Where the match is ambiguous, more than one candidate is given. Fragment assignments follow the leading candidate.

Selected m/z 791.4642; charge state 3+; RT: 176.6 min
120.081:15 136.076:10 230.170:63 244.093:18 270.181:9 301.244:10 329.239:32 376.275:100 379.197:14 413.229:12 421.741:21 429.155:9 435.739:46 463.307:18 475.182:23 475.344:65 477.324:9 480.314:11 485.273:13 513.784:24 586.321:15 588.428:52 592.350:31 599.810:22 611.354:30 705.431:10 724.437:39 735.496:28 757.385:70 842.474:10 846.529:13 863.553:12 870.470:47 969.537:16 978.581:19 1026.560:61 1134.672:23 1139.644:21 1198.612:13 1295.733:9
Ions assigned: 376.275 y1; 757.385 b5; 475.344 y2; 230.170 whole tag; 1026.560 b8; 588.428 y3; 870.470 b6; 329.239 b1; 735.496 y4; 1134.672 y8; 1139.644 b9; 978.581 y6; 244.093 internal DQ; 969.537 b7; 586.321 b3; 120.081 F immonium; 846.529 y5-NH3; 863.553 y5; 842.474 a6; 301.244 a1; 270.181 internal IVG; 1295.733 b11; 429.155 internal PC[Carbamidomethyl]GN
Peptide: [TMT6plex]-VPC[Carbamidomethyl]GNIVGLVGVDQFLVK[TMT6plex]
Estimated confidence: 99%
PTMs: a TMT 6/10/11-plex tag on the N-terminus, carbamidomethylation on C3 and a TMT 6/10/11-plex tag on K18
Precursor error: +0.2 ppm
Backbone bonds with an ion: 15 of 17
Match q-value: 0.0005
Species: Homo sapiens

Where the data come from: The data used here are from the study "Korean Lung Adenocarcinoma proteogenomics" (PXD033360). Biological source: Homo sapiens. The sample: material: lung tissue; clinical group: never-smoker lung adenocarcinoma without EGFR or ALK alteration; extract: tryptic peptides, high-pH reversed-phase fraction, global proteome; fraction: 22. The protein sample was treated with trypsin for digestion. The instrument in this experiment was Q Exactive; ions were fragmented by HCD.